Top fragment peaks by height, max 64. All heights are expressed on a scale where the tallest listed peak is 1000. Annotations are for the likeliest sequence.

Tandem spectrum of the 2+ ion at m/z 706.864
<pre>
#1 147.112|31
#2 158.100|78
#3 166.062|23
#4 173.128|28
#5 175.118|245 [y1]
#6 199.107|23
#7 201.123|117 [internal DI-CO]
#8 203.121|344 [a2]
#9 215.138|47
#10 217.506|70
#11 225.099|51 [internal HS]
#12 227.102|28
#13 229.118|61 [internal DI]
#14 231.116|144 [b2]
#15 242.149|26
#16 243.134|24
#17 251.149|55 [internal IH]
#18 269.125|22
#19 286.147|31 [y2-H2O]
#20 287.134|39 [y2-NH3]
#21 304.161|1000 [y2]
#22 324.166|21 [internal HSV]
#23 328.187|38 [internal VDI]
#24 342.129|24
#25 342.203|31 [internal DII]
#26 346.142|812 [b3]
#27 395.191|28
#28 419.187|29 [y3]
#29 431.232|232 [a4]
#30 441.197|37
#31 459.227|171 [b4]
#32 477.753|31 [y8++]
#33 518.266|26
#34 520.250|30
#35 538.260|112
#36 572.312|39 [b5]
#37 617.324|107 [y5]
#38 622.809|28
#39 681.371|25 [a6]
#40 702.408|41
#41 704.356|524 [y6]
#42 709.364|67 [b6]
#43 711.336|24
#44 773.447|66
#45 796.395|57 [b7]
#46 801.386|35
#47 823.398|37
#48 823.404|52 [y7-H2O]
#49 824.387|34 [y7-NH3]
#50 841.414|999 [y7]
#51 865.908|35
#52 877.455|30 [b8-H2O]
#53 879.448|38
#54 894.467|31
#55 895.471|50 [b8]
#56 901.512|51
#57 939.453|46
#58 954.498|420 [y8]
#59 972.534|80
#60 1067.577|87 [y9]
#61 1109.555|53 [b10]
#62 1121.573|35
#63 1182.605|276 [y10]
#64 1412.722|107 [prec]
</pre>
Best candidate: MVDIIHSVVDER [secure, 99%]
Share of listed intensity explained: 84%; Bonds covered: 10 of 11; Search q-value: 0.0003; From protein: Propionyl-CoA carboxylase beta chain, mitochondrial (PCCB, P05166); Taxon: Homo sapiens; Peptide ends: one end was not made by the enzyme; Residues the ladder does not order: M1-V2

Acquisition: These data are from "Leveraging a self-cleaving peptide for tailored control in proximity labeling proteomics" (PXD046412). The analysed material came from Homo sapiens. Recorded for this sample: material: cells; extract: streptavidin pull-down of biotinylated proteins. Enzymatic digestion was performed using trypsin. Note that the instrument was Q Exactive HF. Multiply charged fragments may be listed at their singly charged m/z, since the data were charge-deconvoluted.